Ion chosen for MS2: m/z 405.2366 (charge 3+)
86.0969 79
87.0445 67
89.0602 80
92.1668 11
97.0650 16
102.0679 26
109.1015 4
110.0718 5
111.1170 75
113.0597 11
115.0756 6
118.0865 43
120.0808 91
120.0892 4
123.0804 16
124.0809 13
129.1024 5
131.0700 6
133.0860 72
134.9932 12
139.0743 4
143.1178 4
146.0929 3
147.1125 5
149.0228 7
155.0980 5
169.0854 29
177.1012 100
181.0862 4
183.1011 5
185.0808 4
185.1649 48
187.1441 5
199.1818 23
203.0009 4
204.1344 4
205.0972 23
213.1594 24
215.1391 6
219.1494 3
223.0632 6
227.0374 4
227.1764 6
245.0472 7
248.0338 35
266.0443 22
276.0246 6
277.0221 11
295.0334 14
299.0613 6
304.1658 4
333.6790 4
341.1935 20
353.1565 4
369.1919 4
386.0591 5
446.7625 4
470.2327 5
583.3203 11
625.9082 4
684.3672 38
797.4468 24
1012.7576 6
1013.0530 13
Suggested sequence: GFVLLTLEHGK
Match confidence: 99%
PTMs: none
Elemental formula: C57H92N14O15
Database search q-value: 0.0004
From protein: Alkaline phosphatase (CCNA_00487, A0A0H3C5Z5)
Location: 514-524
Protein's organism: Caulobacter vibrioides
Interpreted peaks:
* 177.1012 = a2
* 120.0808 = imm F
* 86.0969 = imm L/I
* 684.3672 = y6
* 797.4468 = y7
* 205.0972 = b2
* 341.1935 = y3
* 583.3203 = y5
* 470.2327 = y4
* 129.1024 = y1-H2O
* 110.0718 = imm H
* 147.1125 = y1
* 204.1344 = y2
* 446.7625 = y8-H2O++
* 333.6790 = y6-H2O++
* 304.1658 = b3

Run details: Taxonomy: Caulobacter vibrioides NA1000. Sample details: strain: NA1000; material: cells; genotype: wild type; time: exponential phase; medium: PYE; extract: SCX fraction, IMAC phosphopeptide enrichment. Digested with trypsin. MS2 spectra: HCD, acquired on Q Exactive.